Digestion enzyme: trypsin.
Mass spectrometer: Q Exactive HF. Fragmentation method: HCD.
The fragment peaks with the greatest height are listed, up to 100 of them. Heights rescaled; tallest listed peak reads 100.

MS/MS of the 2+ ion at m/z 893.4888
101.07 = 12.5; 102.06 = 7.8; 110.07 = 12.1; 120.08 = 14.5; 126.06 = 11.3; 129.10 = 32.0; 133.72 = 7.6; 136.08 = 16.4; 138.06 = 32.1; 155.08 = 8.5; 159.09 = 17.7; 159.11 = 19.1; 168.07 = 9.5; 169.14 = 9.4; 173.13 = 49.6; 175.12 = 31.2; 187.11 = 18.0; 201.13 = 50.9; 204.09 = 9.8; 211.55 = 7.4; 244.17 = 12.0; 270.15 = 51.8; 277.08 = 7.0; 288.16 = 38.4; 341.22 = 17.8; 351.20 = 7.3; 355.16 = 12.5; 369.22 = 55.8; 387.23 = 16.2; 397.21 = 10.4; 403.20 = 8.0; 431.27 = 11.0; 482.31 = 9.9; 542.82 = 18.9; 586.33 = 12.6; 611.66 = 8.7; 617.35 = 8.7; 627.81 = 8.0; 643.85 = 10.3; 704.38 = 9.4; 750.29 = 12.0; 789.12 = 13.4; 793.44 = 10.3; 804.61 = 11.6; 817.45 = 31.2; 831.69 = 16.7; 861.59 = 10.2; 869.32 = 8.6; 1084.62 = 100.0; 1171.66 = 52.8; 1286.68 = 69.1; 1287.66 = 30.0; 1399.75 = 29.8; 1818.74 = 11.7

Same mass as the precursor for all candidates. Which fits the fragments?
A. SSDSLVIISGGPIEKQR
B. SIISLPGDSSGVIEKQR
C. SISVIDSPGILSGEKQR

C - SISVIDSPGILSGEKQR. b and y ions matched: 4 for A, 4 for B and 16 for C.

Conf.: 99%
Marked peaks:
101.07 → immonium Q
102.06 → immonium E
155.08 → int(PG)
159.11 → int(SV-CO)
173.13 → a2
175.12 → y1
187.11 → int(SV)
201.13 → b2
270.15 → b3-H2O
288.16 → b3
369.22 → b4-H2O
387.23 → b4
431.27 → y3
482.31 → b5-H2O
542.82 → y10^2
586.33 → y11^2
617.35 → y5
643.85 → y12^2
704.38 → y6
793.44 → y15^2
817.45 → y7
1084.62 → y10
1171.66 → y11
1286.68 → y12
1399.75 → y13